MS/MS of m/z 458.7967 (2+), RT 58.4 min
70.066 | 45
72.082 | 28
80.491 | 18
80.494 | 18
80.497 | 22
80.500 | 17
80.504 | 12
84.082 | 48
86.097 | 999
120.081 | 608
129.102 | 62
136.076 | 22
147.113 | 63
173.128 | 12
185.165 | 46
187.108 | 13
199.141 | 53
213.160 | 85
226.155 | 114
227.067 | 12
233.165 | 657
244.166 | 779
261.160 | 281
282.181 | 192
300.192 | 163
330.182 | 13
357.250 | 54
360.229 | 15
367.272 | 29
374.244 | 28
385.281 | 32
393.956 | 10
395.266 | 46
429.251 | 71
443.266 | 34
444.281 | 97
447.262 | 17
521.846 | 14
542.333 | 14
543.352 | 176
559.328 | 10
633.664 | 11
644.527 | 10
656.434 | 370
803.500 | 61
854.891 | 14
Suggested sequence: LFLVSIPK - 0.99
Matched intensity: 91%
Residues whose order the peaks leave open: none
Matched peaks: y1 +K at 147.113, y2 +P at 244.166, y3 +I at 357.250, y4 +S at 444.281, y5 +V at 543.352, y6 +L at 656.434, y7 +F at 803.500, b2 +LF at 261.160, b3 +L at 374.244, y1-18 at 129.102, y2-18 at 226.155, b5-18 at 542.333, a2 at 233.165, internal LV-28 at 185.165, internal VS at 187.108, internal LV at 213.160, internal LVS-18 at 282.181, internal LVS at 300.192, internal FLV at 360.229, internal FLVS at 447.262, imm. P at 70.066, imm. V at 72.082, imm. K-17 at 84.082, imm. L/I at 86.097, imm. F at 120.081

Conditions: Recorded for this sample: organism: Treponema phagedenis; material: cell pellet. Protease for the digest: trypsin. Measurements were performed with Q Exactive as the instrument.